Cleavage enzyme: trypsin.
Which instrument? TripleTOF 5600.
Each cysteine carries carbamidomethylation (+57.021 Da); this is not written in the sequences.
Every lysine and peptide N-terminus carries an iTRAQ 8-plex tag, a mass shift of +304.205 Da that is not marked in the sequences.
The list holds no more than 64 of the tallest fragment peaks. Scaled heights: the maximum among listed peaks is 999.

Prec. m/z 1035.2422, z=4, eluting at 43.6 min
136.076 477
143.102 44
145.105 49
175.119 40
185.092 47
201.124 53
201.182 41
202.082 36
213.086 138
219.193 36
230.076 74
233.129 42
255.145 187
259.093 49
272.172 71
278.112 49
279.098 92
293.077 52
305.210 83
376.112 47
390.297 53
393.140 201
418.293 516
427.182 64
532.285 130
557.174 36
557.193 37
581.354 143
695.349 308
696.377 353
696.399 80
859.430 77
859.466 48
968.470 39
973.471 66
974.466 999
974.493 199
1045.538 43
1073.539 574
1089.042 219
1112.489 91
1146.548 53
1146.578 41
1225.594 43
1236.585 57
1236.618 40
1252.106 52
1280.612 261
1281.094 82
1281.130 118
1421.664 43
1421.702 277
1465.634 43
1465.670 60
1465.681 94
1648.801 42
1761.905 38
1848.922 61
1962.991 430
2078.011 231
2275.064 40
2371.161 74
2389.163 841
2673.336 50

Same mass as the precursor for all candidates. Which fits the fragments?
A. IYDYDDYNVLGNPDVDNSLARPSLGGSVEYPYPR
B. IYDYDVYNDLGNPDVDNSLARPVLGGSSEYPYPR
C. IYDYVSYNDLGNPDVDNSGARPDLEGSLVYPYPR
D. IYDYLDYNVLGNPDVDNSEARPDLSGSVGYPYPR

Answer: B

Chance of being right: 0.99
Fragment assignments:
* 136.08 = imm Y
* 175.12 = y1
* 185.09 = int(PD-CO)
* 201.12 = int(SL)
* 202.08 = int(NS)
* 213.09 = int(PD)
* 230.08 = int(ND)
* 255.15 = y2-NH3
* 272.17 = y2
* 278.11 = int(YN)
* 279.10 = int(YD)
* 305.21 = tag ion
* 390.30 = a1
* 393.14 = int(YND)
* 418.29 = b1
* 427.18 = int(PDVD)
* 532.29 = y4
* 581.35 = b2
* 695.35 = y5
* 696.38 = b3
* 859.47 = b4
* 973.47 = y18-NH3++
* 974.47 = b5
* 1045.54 = a6
* 1073.54 = b6
* 1089.04 = y20++
* 1112.49 = y10
* 1146.58 = y21++
* 1225.59 = y11
* 1236.62 = b7
* 1252.11 = y23++
* 1280.61 = y24++
* 1421.70 = y13
* 1465.68 = b9
* 1648.80 = b28-H2O++
* 1761.91 = y16
* 1848.92 = y17
* 1962.99 = y18
* 2078.01 = y19
* 2275.06 = y21-NH3
* 2371.16 = y22-H2O
* 2389.16 = y22
* 2673.34 = y25